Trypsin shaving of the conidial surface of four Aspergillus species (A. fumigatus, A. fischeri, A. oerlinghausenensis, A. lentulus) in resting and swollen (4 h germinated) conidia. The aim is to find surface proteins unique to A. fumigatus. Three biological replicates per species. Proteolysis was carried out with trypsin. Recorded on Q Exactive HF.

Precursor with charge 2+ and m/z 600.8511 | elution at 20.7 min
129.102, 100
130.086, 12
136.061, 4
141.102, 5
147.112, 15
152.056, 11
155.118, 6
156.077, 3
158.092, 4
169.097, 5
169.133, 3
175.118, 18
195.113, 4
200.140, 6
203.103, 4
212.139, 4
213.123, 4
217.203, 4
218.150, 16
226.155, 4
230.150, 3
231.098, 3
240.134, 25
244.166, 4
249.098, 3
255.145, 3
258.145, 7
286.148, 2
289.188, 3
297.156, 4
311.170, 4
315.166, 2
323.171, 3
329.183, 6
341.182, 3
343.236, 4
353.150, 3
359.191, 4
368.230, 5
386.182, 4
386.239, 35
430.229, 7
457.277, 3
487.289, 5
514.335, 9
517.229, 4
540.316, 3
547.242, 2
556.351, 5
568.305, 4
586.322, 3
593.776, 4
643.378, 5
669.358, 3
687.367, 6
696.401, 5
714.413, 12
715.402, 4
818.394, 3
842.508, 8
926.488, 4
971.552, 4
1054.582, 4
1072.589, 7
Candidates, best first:
* KTEKAEKPAAK, high, 99%
Monoisotopic mass: 1199.6874 Da; Intensity explained: 68%; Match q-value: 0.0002
Peak annotations: 129.102 y1-18, 130.086 y1-17, 147.112 y1, 200.140 y2-18, 212.139 b2-18, 213.123 b2-17, 218.150 y2, 230.150 b2, 240.134 internal PAA, 289.188 y3, 311.170 internal EKA-18, 329.183 internal EKA, 341.182 b3-18, 359.191 b3, 368.230 y4-18, 386.239 y4, 430.229 internal TEKA, 457.277 internal KAEK, 487.289 b4, 514.335 y5, 540.316 b5-18, 643.378 y6, 669.358 b6-18, 687.367 b6, 696.401 y7-18, 714.413 y7, 842.508 y8, 971.552 y9, 1054.582 b10, 1072.589 y10